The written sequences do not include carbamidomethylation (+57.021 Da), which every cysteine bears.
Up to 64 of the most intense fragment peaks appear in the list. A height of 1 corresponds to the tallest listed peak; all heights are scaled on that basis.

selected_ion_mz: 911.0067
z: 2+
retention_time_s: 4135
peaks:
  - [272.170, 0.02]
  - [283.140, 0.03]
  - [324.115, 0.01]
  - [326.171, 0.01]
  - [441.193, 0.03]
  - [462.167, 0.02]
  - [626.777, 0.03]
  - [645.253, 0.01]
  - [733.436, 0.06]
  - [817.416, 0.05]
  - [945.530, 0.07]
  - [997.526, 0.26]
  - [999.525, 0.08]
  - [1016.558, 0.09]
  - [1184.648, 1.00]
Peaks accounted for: 733.44 = y7, 945.53 = y9 +PD, 1016.56 = y10 +A, 1184.65 = y12 +PA, 999.53 = y10-17, 283.14 = internal PGQ
Peptide candidates:
* LAGPGQLPAAPDGVALAFR (prob. 60%)
Measured neutral mass: 1819.999 Da

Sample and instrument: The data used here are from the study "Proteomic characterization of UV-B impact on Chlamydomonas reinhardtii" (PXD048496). Species of origin: Chlamydomonas reinhardtii. The sample: material: cells, membrane-enriched pellet; treatment: UV-B; time: 16 h; medium: High Salt Medium. The digesting enzyme was trypsin. The spectra were recorded on Q Exactive HF.